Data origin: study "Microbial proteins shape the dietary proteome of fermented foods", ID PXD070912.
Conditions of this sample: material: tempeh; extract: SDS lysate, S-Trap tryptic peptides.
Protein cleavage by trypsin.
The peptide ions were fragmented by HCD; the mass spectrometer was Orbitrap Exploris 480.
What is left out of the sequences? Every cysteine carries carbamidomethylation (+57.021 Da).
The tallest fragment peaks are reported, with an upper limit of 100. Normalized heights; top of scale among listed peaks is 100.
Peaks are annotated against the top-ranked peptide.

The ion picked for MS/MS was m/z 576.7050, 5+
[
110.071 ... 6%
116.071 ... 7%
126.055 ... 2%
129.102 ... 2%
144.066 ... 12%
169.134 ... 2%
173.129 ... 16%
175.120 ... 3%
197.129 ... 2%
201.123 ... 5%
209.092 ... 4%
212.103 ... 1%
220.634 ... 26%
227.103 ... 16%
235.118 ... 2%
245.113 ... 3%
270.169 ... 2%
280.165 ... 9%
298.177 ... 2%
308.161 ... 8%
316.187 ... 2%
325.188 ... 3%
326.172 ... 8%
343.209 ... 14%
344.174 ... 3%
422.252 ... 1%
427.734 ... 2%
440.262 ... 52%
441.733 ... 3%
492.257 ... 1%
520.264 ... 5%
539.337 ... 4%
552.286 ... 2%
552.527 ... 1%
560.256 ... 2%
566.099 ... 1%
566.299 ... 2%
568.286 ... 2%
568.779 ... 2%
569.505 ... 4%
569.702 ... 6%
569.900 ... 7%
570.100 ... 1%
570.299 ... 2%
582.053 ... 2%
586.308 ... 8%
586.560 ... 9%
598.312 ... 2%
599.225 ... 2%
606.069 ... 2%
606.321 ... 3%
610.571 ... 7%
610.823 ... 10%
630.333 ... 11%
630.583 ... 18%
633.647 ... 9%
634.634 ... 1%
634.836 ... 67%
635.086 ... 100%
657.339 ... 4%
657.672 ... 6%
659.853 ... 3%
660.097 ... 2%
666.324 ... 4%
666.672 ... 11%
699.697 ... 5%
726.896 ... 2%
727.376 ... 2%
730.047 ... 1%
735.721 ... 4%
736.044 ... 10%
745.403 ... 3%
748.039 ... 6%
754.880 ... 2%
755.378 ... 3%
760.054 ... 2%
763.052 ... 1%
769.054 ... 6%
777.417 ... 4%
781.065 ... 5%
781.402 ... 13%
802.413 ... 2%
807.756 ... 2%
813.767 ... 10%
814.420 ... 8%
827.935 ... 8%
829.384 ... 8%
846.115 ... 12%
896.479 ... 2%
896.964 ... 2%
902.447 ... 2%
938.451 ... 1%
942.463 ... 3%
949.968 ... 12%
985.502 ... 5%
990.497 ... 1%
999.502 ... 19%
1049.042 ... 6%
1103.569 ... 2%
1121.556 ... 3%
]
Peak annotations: y1 175.120; y3 343.209; y4 440.262; y4^2 220.634; y5 539.337; y5^2 270.169; y13^2 726.896; y14^2 777.417; y15^2 827.935; y15^3 552.286; y16^2 896.479; y20^3 735.721; y21^3 781.402; y22^3 813.767; y23^3 846.115; b1 144.066; b2 245.113; b20^2 1121.556; b20^3 748.039; b21^3 781.065; b25^3 902.447; y4-H2O 422.252; b2-H2O 227.103; b3-H2O 326.172; b6-H2O 657.339; a1 116.071; a3 316.187; int(TVP-H2O) 280.165; int(TVP) 298.177; imm. H 110.071
Assignment: [+42.0106]-TTVPPHSVQVHTTTHRYEAGVVPPAR [secure, 99%]
Calculated mass: 2878.4838 Da
Intensity explained: 34%
Bond coverage: 15 of 25
Observed mass: 2878.489 Da
Residues whose order the peaks leave open: S7-V10, T14-G20, P24-A25
Apparently also in the isolation window: NPIYSNNFGK (2+), giving b2 212.103; b3 325.188; y6 666.324; y7 829.384; y8 942.463